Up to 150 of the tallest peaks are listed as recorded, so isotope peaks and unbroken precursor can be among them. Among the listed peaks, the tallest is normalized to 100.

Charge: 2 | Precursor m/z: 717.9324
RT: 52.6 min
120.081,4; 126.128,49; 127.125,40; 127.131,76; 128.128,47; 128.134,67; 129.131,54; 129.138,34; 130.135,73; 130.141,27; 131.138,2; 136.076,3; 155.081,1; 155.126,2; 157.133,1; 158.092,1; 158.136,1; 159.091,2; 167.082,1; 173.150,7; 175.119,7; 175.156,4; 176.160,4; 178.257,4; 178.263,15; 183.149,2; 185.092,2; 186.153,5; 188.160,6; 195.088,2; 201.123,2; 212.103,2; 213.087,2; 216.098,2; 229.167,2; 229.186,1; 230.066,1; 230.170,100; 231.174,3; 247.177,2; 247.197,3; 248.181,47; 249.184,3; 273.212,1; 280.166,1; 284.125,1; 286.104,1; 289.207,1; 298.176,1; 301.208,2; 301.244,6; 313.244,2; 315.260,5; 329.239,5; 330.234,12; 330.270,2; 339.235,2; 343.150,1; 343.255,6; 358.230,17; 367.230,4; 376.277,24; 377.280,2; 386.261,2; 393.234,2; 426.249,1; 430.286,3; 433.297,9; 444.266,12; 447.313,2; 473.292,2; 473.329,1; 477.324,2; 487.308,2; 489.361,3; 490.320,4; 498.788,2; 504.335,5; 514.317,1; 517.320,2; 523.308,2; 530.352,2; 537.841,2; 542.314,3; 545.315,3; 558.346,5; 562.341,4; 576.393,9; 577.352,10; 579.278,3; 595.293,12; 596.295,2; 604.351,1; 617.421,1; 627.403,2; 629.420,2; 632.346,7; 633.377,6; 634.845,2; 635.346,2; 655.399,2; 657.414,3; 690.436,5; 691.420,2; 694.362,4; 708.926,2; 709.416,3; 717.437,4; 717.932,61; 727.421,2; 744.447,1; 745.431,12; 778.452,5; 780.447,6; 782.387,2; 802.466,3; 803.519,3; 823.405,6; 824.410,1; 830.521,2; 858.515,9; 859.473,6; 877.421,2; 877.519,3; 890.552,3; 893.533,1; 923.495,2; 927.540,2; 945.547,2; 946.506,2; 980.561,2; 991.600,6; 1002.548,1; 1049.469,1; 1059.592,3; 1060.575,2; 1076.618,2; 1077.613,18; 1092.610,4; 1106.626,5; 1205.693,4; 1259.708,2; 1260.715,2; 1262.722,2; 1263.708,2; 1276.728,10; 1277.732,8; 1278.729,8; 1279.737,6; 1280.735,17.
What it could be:
1) [TMT6plex]-VDTSLISNK[TMT6plex], high, 99%
Modifications: a TMT 6/10/11-plex tag on the N-terminus and a TMT 6/10/11-plex tag on K9 | Molecular formula: C57[13C]8H113N13[15N]2O20 | Precursor error: +0.5 ppm | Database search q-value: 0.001 | Neutral mass: 1433.850 Da | Order not fixed by the main ion series: none
Fragment ions: 230.170 [intact tag], 127.131 [tag reporter], 130.135 [tag reporter], 128.134 [tag reporter], 717.932 [prec^2], 129.131 [tag reporter], 126.128 [tag reporter], 128.128 [tag reporter], 127.125 [tag reporter], 129.138 [tag reporter], 130.141 [tag reporter], 376.277 [y1], 444.266 [b2], 745.431 [b5], 577.352 [y3], 858.515 [b6], 632.346 [b4], 301.244 [a1], 991.600 [y7], 1106.626 [y8], 690.436 [y4], 329.239 [b1], 490.320 [y2], 717.437 [a5], 803.519 [y5], 231.174 [intact tag 13C], 1059.592 [b8], 890.552 [y6], 709.416 [prec-17^2], 545.315 [b3], 727.421 [b5-18], 708.926 [prec-18^2], 473.292 [y2-17], 830.521 [a6], 377.280 [y1 13C], 131.138 [tag reporter], 945.547 [b7], 517.320 [a3], 927.540 [b7-18], 604.351 [a4]

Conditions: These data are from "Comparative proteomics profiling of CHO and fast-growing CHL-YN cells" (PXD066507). The sample was taken from Cricetulus griseus. Conditions of this sample: tmt channels: CHO-K1-IgG cells, CHL-YN-IgG cells, lung tissue (triplicates); fraction: 12. The digest was prepared with trypsin. MS instrument: Orbitrap Fusion Lumos | fragmentation: HCD.